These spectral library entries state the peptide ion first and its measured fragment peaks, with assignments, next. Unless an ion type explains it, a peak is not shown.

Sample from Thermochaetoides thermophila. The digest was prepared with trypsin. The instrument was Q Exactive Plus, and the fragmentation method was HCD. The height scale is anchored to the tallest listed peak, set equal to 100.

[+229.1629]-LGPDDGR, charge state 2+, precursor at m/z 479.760
112.087 5 R-17 immonium
158.092 10 y(1)-17
175.119 12 y(1)
213.087 2 internal PD
215.113 7 y(2)-17
230.170 31 whole tag
232.140 100 y(2)
270.108 2 internal GPD
315.258 12 a(1)
328.112 1 internal PDD
330.139 3 y(3)-17
343.253 20 b(1)
347.167 34 y(3)
385.135 2 internal GPDD
400.275 15 b(2)
445.167 2 y(4)-17
470.755 2 precursor-18^2
559.246 4 y(5)
599.241 3 y(6)-17
612.355 43 b(4)
616.268 20 y(6)
727.382 71 b(5)
784.402 5 b(6)
Confidence in the match: confident, 99%

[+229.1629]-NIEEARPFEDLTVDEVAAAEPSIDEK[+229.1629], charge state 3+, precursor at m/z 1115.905
230.169 14 whole tag
344.212 5 b(1)
376.274 13 y(1)
413.202 3 internal PSID
457.295 3 b(2)
459.259 11 y(6)^2
471.763 3 b(6)^2
505.317 29 y(2)
586.337 5 b(3)
620.344 20 y(3)
658.346 4 b(9)^2
715.377 9 b(4)
715.858 33 b(10)^2
733.428 5 y(4)
772.401 3 b(11)^2
813.921 4 b(12)-18^2
820.460 10 y(5)
822.924 11 b(12)^2
872.457 11 b(13)^2
899.500 4 y(6)-18
917.512 100 y(6)
925.493 7 b(6)-17
929.971 57 b(14)^2
942.520 5 b(6)
994.492 62 b(15)^2
1028.543 7 y(7)-18
1035.522 3 b(16)-17^2
1044.026 37 b(16)^2
1046.556 20 y(7)
1071.036 4 b(17)-17^2
1079.544 49 b(17)^2
1106.556 3 b(18)-17^2
1109.894 5 precursor-18^3
1117.591 23 y(8)
1150.582 27 b(19)^2
1188.626 19 y(9)
1206.597 4 b(20)-17^2
1215.102 30 b(20)^2
1259.666 17 y(10)
1316.161 4 y(22)^2
1358.731 4 y(11)
1430.702 3 b(10)
1487.771 4 y(12)
Confidence in the match: confident, 99%

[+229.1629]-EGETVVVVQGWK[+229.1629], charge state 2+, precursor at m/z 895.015
159.091 4 W immonium
230.170 57 whole tag
331.217 12 a(1)
359.211 23 b(1)
376.275 61 y(1)
416.233 12 b(2)
517.281 13 a(3)
545.275 50 b(3)
562.353 18 y(2)
618.328 8 a(4)
619.376 52 y(3)
646.323 45 b(4)
717.398 20 a(5)
727.380 8 b(5)-18
729.419 5 y(4)-18
730.406 18 y(4)-17
745.391 76 b(5)
747.434 63 y(4)
816.464 12 a(6)
844.460 100 b(6)
846.501 67 y(5)
886.008 27 precursor-18^2
886.508 39 precursor-17^2
915.533 5 a(7)
943.528 83 b(7)
945.570 62 y(6)
1042.596 56 b(8)
1044.639 46 y(7)
1143.702 18 y(8)
1170.654 28 b(9)
1227.673 13 b(10)
1244.753 21 y(9)
1373.795 5 y(10)
1385.762 8 a(11)
1413.762 9 b(11)
1430.818 24 y(11)
Confidence in the match: confident, 99%